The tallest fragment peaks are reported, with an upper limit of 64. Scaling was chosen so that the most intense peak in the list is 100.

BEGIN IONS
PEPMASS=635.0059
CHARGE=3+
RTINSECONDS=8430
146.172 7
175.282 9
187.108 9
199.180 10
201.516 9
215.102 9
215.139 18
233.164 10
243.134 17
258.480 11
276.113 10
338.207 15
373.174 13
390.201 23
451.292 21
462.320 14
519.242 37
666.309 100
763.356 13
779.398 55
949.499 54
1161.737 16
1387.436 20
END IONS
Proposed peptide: ELILVDEAAGLIFENEK - 0.90
PTMs: none
Formula: C86H139N19O29
Monoisotopic mass: 1901.9986 Da
Error: -1.4 ppm
Bond coverage: 6 of 16
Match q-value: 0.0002
Taxon: Bdellovibrio bacteriovorus
Observed mass: 1901.996 Da
Residues whose order the peaks leave open: E1-L2, I3-A9, G10-L11, N15-K17
Assigned peaks: int(VD-CO) = 187.108, int(VD) = 215.102, a2 = 215.139, b2 = 243.134, b3-H2O = 338.207, y3-NH3 = 373.174, y3 = 390.201, b4-H2O = 451.292, y4 = 519.242, y5 = 666.309, y6 = 779.398, y8 = 949.499

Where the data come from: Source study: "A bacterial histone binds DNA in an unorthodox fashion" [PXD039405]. Sample details: organism: Bdellovibrio bacteriovorus; material: cells; extract: whole cell extract; method: Q Exactive, HCD, 120 min gradient. The peptides come from proteins digested with trypsin. Fragmentation used: HCD.